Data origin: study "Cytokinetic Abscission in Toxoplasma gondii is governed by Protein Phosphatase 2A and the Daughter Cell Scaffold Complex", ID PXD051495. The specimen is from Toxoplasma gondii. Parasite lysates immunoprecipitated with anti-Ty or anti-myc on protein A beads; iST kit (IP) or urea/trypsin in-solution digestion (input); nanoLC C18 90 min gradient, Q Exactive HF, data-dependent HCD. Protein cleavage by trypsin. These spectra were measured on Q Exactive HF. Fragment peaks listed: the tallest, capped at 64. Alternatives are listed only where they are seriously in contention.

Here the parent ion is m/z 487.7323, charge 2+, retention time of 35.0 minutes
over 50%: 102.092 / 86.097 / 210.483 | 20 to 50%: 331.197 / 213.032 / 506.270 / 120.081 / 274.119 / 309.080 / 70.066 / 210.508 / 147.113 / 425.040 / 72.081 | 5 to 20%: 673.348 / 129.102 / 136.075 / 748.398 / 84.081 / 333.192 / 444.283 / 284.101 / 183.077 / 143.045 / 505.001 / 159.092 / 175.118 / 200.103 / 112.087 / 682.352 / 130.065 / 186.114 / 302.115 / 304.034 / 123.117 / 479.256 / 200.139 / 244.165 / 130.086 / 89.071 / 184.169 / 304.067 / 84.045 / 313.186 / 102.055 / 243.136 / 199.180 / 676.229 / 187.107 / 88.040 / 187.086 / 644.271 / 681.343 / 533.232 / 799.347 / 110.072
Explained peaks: y1 (147.11) | y3 (331.20) | y4 (444.28) | y6 (673.35) | b2 (302.12) | b5 (644.27) | y1-18 (129.10) | y1-17 (130.09) | y3-18 (313.19) | b2-18 (284.10) | a1 (88.04) | a2 (274.12) | immonium P (70.07) | immonium K-17 (84.08) | immonium L/I (86.10) | immonium W (159.09)
Possible peptides:
* DWNDLPSK: 95%
Mods: none
Chemical formula: C43H63N11O15
Precursor error: -0.5 ppm
Share of listed intensity explained: 31%
Cleavages seen: 4 of 7
Organism: Toxoplasma gondii
Neutral mass: 973.450 Da